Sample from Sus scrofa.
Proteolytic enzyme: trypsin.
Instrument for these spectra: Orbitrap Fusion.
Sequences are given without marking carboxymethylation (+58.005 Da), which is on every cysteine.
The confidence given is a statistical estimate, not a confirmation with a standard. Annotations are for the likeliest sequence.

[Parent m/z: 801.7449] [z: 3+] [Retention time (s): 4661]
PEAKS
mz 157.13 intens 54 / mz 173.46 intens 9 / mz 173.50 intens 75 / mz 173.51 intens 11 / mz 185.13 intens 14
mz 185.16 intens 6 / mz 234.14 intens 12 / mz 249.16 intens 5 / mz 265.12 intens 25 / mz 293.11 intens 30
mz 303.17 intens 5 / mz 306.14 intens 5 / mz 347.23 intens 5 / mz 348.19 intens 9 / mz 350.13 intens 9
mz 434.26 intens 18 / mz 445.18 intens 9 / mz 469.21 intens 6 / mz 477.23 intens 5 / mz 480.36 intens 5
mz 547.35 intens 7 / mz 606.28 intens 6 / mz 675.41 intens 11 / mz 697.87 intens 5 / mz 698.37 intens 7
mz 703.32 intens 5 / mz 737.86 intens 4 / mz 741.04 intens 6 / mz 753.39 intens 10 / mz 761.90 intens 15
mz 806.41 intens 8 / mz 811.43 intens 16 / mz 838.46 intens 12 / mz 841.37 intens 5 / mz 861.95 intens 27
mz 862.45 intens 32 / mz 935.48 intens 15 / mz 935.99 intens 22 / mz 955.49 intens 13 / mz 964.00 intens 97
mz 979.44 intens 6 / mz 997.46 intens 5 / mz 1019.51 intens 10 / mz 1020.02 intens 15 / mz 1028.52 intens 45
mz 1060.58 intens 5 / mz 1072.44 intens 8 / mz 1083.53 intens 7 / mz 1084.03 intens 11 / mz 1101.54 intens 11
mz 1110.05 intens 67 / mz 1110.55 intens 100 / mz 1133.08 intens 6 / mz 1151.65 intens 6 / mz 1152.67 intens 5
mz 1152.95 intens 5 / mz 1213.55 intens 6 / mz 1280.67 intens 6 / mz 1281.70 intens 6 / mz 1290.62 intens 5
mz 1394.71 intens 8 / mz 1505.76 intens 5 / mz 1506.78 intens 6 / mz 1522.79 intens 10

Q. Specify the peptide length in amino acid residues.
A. 21 residues in total.

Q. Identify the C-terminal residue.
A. K, that is, lysine.

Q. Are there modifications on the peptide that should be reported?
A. Negative.

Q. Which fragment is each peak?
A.
* 157.13 = a2
* 185.13 = b2
* 234.14 = y2
* 265.12 = int YE-CO
* 293.11 = int YE
* 306.14 = int GFT
* 347.23 = y3
* 348.19 = b3
* 350.13 = int YEG
* 434.26 = y4
* 477.23 = b4
* 547.35 = y5
* 675.41 = y6
* 697.87 = y12 2+
* 698.37 = y12 2+ 13C
* 753.39 = y13-NH3 2+
* 761.90 = y13 2+
* 811.43 = y14 2+
* 838.46 = y7
* 861.95 = y15 2+
* 862.45 = y15 2+ 13C
* 935.48 = y16 2+
* 935.99 = y16 2+ 13C
* 955.49 = y17-NH3 2+
* 964.00 = y17 2+
* 1019.51 = y18-H2O 2+
* 1020.02 = y18-NH3 2+
* 1028.52 = y18 2+
* 1101.54 = y19-NH3 2+
* 1110.05 = y19 2+
* 1110.55 = y19 2+ 13C
* 1151.65 = y10
* 1280.67 = y11
* 1394.71 = y12
* 1505.76 = y13-NH3
* 1522.79 = y13

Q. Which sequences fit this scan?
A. AIYEGFTVQNEANKYQISLSK
P(correct): 0.99

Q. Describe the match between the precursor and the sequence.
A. Calculated m/z 801.7445 implies an error of +0.4 ppm.

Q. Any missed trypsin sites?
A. The number of missed sites is 1: after K14.

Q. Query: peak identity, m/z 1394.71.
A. The annotation at m/z 1394.71 is y12, which stands for the last 12 residues (NEANKYQISLSK), charge 1+.